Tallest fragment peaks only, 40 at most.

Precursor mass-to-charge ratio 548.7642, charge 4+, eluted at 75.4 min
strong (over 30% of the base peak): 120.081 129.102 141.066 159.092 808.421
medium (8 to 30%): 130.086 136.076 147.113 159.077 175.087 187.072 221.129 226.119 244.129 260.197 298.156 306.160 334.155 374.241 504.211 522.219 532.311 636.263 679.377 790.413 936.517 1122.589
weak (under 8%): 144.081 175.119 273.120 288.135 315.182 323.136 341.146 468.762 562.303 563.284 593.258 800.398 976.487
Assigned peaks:
129.102	y1-18
159.092	imm. W
120.081	imm. F
808.421	y7
679.377	y6
936.517	y8
147.113	y1
159.077	a2
136.076	imm. Y
187.072	b2
532.311	y5
130.086	y1-17
260.197	y2
244.129	internal DK
790.413	y7-18
374.241	y3
522.219	internal DDKY
1122.589	y9
306.160	internal FW-28
334.155	internal FW
315.182	internal WK
468.762	y8^2
800.398	y13^2
273.120	internal GTN
593.258	b5
Assignment: ADDKYNDTFWKEFGTNIK, near certain
Molecular formula: C100H142N24O32
Monoisotopic mass: 2191.0222 Da
Protein: Endoplasmin (HSP90B1, P14625)
Protein positions: 476-493
Organism: Homo sapiens
Observed mass: 2191.028 Da

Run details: The sample derives from Homo sapiens. Sample details: clinical group: histologically normal; time: fetal; material: liver; extract: basic reversed-phase peptide fractionation; method: basic reversed-phase fractionation, LTQ Orbitrap Elite; fraction: 12. The experiment used HCD for fragmentation.